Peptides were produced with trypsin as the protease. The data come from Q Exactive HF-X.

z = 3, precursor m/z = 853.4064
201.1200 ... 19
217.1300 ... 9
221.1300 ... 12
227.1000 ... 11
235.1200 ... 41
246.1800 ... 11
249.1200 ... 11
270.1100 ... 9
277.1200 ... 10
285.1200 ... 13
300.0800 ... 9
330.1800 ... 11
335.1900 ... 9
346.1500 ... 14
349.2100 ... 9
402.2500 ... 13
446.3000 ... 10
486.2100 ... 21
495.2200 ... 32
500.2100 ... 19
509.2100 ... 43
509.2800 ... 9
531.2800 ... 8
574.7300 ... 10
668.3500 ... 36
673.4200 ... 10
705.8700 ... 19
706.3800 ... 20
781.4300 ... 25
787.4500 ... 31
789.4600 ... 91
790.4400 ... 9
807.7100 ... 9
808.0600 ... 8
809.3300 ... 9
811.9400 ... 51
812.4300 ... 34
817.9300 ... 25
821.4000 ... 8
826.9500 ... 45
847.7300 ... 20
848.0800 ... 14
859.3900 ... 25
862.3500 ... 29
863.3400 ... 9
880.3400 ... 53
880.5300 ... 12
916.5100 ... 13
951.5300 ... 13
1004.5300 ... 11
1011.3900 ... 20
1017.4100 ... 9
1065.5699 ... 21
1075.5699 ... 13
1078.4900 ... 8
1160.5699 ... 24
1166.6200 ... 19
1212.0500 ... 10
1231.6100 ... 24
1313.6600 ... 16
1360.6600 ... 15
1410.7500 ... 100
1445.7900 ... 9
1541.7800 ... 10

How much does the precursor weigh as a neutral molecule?
Neutral mass = 3 × (m/z − 1.00728) = 2557.197 Da.

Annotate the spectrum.
235.1200 b2; 346.1500 b3-H2O; 402.2500 y3; 500.2100 b9-H2O++; 509.2100 b9++; 531.2800 y4; 574.7300 b10++; 668.3500 y5; 705.8700 y12++; 781.4300 y6; 807.7100 y21+++; 809.3300 b7; 847.7300 p-NH3+++; 862.3500 b8-H2O; 863.3400 b8-NH3; 880.3400 b8; 951.5300 y8; 1017.4100 b9; 1065.5699 y9; 1166.6200 y10; 1410.7500 y12; 1541.7800 y13

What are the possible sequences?
HPEMADQAHMPFTNAVIHEVQR
Confidence: confident, 99%